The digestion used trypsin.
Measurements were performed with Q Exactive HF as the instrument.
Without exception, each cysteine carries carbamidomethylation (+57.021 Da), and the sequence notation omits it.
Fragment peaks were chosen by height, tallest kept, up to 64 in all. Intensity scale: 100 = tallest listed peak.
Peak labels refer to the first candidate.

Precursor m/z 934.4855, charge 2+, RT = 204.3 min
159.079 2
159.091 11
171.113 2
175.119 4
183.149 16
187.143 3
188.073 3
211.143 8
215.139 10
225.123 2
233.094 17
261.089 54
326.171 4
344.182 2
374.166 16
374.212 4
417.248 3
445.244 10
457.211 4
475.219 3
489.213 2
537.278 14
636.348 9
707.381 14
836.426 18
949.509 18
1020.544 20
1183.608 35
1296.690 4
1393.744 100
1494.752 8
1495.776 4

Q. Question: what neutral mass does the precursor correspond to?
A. M = (m/z − 1.00728) × 2 = 1866.956 Da.

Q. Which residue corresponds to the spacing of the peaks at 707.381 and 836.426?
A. The interval measures 129.045 and matches glutamate (E), residue mass 129.043.

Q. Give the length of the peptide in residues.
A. A total of 17 residues.

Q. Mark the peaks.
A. 175.119 is y1; 537.278 is y5; 636.348 is y6; 707.381 is y7; 836.426 is y8; 949.509 is y9; 1020.544 is y10; 1183.608 is y11; 1296.690 is y12; 1393.744 is y13; 261.089 is b2; 475.219 is b4; 457.211 is b4-H2O; 233.094 is a2; 171.113 is int(AV); 183.149 is int(PI-CO); 187.143 is int(LT-CO); 211.143 is int(PI); 215.139 is int(LT); 326.171 is int(ELT-H2O); 344.182 is int(ELT); 445.244 is int(PIYA)

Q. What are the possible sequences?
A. MELTPIYAIEAVGSFAR
Estimated confidence: very strong

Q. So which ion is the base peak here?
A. That's y13 at m/z 1393.744, in other words the last 13 residues (PIYAIEAVGSFAR), charge 1+.

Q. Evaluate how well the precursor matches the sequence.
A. The m/z should be 934.4848 in theory, so the error is +0.8 ppm.

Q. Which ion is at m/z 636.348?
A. Peak m/z 636.348 -> y6: the last 6 residues (VGSFAR), charge 1+.